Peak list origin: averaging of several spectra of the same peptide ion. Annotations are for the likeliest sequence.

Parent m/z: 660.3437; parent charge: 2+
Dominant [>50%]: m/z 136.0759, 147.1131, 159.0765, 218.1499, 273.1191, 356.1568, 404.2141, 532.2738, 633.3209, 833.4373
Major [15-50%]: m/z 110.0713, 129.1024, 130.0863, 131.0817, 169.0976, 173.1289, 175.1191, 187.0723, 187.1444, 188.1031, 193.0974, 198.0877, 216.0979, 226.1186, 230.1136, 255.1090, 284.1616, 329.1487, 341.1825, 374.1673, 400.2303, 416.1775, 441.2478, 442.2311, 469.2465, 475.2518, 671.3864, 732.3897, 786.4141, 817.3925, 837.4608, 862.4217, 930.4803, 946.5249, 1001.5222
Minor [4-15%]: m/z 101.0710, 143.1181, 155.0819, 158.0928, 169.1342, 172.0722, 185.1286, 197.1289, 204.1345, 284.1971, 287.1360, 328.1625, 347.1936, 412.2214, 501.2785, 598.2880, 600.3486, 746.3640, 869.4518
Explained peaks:
y1	147.1131
y2	218.1499
y3	347.1936
y4	404.2141
y5	475.2518
y6	532.2738
y7	633.3209
y8	732.3897
y9	833.4373
y10	946.5249
b2	159.0765
b3	273.1191
b4	374.1673
y1-18	129.1024
y1-17	130.0863
b3-18	255.1090
b4-18	356.1568
a2	131.0817
internal GN	172.0722
internal GE	187.0723
internal NT-28	188.1031
internal NT-18	198.0877
internal NT	216.0979
internal TGA	230.1136
internal TGAG	287.1360
internal AGEA	329.1487
Call: TGNTITVTGAGEAK, confident
Molecular formula: C54H94N16O22 | Matched intensity: 58% | Stretches of unproven order: T1-G2

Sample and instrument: Taxonomy: Escherichia coli. The fragments were produced by HCD.